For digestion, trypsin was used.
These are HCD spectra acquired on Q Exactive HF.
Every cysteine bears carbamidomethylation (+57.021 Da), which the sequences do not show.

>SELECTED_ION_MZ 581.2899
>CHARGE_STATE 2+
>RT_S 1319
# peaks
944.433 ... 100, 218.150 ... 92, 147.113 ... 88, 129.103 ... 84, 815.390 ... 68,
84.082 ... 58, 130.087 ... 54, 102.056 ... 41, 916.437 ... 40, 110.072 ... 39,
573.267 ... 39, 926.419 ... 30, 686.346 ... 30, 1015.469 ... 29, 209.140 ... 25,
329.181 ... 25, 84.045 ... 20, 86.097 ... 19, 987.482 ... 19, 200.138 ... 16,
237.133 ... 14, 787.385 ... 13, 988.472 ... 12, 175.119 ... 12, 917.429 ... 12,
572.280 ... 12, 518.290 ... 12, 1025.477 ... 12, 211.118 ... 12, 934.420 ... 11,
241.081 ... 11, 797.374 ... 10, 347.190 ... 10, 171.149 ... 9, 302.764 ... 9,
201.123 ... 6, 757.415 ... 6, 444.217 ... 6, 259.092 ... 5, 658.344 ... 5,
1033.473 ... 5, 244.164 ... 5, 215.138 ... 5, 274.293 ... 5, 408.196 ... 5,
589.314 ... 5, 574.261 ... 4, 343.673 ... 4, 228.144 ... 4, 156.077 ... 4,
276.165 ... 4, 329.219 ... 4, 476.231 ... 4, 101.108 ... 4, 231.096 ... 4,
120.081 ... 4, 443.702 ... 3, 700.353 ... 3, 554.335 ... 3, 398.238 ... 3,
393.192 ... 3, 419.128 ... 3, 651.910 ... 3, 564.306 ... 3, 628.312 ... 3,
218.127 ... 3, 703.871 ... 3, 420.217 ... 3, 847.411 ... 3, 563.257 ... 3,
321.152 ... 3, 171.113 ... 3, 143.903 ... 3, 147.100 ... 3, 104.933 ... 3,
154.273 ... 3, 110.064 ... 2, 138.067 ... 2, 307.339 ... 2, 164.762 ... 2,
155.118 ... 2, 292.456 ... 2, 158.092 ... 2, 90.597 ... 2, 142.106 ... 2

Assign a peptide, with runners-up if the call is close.
ARSEELEEAK (99%)

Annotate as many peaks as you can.
147.113: y1+ +K
218.150: y2+ +A
347.190: y3+ +E
476.231: y4+ +E
589.314: y5+ +L
847.411: y7+ +EE
934.420: y8+ +S
228.144: b2+ +AR
444.217: b4+ +SE
573.267: b5+ +E
686.346: b6+ +L
343.673: b6++
815.390: b7+ +E
408.196: b7++
944.433: b8+ +E
1015.469: b9+ +A
129.103: y1-H2O+
130.087: y1-NH3+
200.138: y2-H2O+
201.123: y2-NH3+
329.181: y3-H2O+
700.353: y6-H2O+
916.437: y8-H2O+
211.118: b2-NH3+
797.374: b7-H2O+
926.419: b8-H2O+
572.280: precursor-H2O++
231.096: int EE-CO
241.081: int EE-H2O
259.092: int EE
84.045: imm E-H2O
84.082: imm K-NH3
86.097: imm L/I
101.108: imm K
102.056: imm E